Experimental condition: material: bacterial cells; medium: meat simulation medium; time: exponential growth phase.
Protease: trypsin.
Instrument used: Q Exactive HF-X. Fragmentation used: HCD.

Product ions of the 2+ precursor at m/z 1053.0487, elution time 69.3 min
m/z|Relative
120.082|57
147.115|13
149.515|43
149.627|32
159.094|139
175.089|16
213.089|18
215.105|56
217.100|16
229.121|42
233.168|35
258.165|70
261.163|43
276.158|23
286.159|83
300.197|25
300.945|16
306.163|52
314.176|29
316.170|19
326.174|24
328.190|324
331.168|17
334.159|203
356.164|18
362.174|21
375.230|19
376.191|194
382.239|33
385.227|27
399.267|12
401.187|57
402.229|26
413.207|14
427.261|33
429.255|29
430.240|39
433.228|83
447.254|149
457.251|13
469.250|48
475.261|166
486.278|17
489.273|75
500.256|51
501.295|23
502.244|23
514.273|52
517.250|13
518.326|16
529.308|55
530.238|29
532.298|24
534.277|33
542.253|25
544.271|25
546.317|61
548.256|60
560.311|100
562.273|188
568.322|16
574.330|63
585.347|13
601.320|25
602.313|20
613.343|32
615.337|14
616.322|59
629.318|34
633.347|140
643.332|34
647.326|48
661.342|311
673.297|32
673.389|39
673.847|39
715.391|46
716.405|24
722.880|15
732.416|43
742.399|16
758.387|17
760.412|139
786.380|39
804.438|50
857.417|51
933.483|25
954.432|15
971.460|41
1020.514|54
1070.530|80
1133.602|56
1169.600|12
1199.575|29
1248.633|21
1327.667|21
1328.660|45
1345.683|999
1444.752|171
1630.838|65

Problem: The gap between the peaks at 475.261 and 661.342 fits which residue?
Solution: Taking the difference yields 186.081, in agreement with tryptophan (W), residue mass 186.079.

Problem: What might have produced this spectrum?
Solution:
#1 VDLFWVPDLSEMLANVEK, probability 0.99

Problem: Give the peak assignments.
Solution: y1 147.115, y2 276.158, y3 375.230, y4 489.273, y5 560.311, y7 804.438, y8 933.483, y9 1020.514, y10 1133.602, y11 1248.633, y12 1345.683, y13 1444.752, y13++ 722.880, y14 1630.838, b2 215.105, b3 328.190, b4 475.261, b5 661.342, b6 760.412, y9-NH3++ 502.244, y12-H2O 1327.667, y12-NH3 1328.660, b4-H2O 457.251, b5-H2O 643.332, b6-H2O 742.399, a3 300.197, a5 633.347, a6 732.416, internal PD 213.089, internal DL 229.121, internal LF-CO 233.168, internal WV-CO 258.165, internal LF 261.163, internal WV 286.159, internal FW-CO 306.163, internal MLA 316.170, internal PDL 326.174, internal FW 334.159, internal DLF 376.191, internal PDLS 413.207, internal FWV 433.228, internal PDLSE 542.253, internal LFWV 546.317, internal DLFW 562.273, internal PDLSEM 673.297, imm F 120.082, imm W 159.094

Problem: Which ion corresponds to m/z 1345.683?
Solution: The peak at m/z 1345.683 is assigned to y12, which represents the last 12 residues (PDLSEMLANVEK), charge 1+.

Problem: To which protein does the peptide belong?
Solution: Helix-turn-helix transcriptional regulator (KII88_08650, A0AB35G0Y9, Leuconostoc gelidum), residues 232 to 249 (shared; other genes: 1).

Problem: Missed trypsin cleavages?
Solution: None present.

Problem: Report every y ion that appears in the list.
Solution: y1, y2, y3, y4, y5, y7, y8, y9, y10, y11, y12, y13 and y14.